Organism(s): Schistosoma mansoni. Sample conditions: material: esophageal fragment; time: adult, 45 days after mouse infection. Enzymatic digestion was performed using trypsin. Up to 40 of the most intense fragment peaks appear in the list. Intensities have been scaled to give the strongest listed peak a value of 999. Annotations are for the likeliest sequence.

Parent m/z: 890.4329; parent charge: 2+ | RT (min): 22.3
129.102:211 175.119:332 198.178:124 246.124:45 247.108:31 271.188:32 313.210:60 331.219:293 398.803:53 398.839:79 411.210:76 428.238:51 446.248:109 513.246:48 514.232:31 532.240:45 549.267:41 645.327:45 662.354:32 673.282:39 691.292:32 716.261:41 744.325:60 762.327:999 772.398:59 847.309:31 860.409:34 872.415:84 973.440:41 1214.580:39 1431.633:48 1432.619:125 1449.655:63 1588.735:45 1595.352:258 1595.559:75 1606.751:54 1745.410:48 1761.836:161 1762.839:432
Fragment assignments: 175.12: y1, 331.22: y2, 1432.62: b12-NH3, 446.25: y3, 1449.66: b12, 313.21: y2-H2O, 744.33: y6-NH3, 772.40: b6-H2O, 428.24: y3-H2O, 1431.63: b12-H2O, 1588.74: b13-NH3, 532.24: b4-NH3, 645.33: b5-NH3, 973.44: y8-NH3, 549.27: b4, 1214.58: y10-NH3, 662.35: b5
Top candidate: QYKELQTQAEDDRR
Assignment confidence: very likely
PTMs: none; Formula: C73H118N24O28; Precursor error: -2.0 ppm; Share of listed intensity explained: 33%; Backbone bonds with an ion: 5 of 13; Observed mass: 1778.851 Da; Order not fixed by the main ion series: Q1-E4, Q6-D11